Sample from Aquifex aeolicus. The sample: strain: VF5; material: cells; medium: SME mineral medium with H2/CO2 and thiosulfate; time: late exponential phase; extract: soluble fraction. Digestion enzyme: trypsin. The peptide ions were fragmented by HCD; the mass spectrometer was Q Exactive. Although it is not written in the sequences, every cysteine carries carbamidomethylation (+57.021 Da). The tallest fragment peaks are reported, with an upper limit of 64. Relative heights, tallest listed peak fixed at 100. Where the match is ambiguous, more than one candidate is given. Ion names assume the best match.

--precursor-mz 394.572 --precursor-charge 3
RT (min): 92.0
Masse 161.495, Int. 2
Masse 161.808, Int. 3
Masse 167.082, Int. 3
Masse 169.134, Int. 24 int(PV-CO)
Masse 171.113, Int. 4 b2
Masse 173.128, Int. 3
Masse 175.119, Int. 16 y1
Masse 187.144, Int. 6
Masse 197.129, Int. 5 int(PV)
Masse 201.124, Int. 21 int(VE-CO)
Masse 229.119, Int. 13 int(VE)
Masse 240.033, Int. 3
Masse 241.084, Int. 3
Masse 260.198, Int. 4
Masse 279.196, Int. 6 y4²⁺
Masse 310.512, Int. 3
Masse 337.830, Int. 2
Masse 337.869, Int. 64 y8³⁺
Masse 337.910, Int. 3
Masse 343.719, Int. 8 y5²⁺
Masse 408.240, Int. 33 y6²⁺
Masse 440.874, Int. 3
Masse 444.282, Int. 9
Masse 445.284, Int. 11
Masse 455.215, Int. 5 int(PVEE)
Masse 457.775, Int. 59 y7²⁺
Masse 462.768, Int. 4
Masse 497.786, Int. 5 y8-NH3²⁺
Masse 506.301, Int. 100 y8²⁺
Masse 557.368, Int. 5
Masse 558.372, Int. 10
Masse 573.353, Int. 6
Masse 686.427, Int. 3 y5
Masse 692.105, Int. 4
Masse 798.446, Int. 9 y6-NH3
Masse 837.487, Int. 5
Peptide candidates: {"GLPVEEILRR": 0.99}
Modifications: none | Elemental formula: C52H92N16O15 | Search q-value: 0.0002 | Organism: Aquifex aeolicus | Observed mass: 1180.694 Da